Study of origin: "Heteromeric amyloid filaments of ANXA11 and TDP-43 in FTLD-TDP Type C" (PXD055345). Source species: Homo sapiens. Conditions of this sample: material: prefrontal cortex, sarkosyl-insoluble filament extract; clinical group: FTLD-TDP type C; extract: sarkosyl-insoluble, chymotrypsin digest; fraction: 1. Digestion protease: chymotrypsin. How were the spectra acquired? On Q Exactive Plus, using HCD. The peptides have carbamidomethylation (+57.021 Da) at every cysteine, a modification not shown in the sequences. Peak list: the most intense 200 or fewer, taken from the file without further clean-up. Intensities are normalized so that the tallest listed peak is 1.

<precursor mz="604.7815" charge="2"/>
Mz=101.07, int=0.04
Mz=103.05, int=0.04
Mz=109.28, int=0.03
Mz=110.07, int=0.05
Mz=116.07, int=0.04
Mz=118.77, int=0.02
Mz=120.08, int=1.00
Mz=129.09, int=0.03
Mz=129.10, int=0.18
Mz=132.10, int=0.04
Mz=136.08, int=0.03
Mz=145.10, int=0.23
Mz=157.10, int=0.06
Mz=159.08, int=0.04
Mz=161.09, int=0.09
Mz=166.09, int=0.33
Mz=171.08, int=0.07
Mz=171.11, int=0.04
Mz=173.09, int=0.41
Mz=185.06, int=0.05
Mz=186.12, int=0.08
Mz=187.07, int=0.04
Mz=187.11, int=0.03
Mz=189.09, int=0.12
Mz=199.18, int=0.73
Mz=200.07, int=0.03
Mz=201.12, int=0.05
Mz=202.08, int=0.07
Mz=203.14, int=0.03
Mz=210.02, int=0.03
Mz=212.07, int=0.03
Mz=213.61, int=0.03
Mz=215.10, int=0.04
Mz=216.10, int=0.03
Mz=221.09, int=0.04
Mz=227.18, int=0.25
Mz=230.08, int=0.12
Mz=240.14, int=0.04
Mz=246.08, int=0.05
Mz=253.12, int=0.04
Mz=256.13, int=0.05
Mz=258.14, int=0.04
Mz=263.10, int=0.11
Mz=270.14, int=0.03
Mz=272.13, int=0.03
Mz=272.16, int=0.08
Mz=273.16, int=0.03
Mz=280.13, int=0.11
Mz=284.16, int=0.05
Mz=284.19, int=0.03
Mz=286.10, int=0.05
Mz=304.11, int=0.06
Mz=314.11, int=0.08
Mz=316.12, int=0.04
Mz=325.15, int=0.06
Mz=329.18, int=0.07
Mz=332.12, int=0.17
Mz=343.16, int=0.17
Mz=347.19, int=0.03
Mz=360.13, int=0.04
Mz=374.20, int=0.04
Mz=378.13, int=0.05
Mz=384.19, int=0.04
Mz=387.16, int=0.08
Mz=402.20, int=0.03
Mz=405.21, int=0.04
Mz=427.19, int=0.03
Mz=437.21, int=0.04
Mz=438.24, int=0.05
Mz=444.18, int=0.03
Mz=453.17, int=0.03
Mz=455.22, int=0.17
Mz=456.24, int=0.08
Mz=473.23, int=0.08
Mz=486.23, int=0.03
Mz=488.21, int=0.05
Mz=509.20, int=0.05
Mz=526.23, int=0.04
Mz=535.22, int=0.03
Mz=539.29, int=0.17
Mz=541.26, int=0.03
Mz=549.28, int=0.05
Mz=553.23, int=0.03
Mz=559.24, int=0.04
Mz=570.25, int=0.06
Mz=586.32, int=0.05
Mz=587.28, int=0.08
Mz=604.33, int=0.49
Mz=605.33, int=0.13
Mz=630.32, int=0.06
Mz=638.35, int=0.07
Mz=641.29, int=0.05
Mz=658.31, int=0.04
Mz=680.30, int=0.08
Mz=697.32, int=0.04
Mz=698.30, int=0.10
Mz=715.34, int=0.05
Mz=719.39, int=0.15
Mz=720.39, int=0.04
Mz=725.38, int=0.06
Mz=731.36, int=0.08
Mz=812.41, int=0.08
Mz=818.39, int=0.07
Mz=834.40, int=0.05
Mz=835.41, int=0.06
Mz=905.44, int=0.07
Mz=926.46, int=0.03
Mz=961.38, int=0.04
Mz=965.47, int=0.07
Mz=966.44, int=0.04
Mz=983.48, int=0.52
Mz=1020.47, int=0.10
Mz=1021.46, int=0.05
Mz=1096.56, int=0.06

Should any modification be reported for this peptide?
No, there is none to report.

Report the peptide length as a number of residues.
It has 12 residues.

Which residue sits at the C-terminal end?
Phenylalanine (F)

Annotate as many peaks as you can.
166.09 [y1 +F] | 280.13 [y2 +N] | 173.09 [b2 +TA] | 272.16 [b3 +V] | 473.23 [b5 +SN] | 587.28 [b6 +N] | 658.31 [b7 +A] | 715.34 [b8 +G] | 263.10 [y2-17] | 378.13 [y3-17] | 455.22 [b5-18] | 570.25 [b6-17] | 641.29 [b7-17] | 697.32 [b8-18] | 698.30 [b8-17] | 145.10 [a2] | 630.32 [a7] | 258.14 [internal AVS] | 316.12 [internal SNN] | 343.16 [internal AGVD] | 120.08 [imm F] | 273.16 [b3+i]

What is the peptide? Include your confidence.
- TAVSNNAGVDNF	99%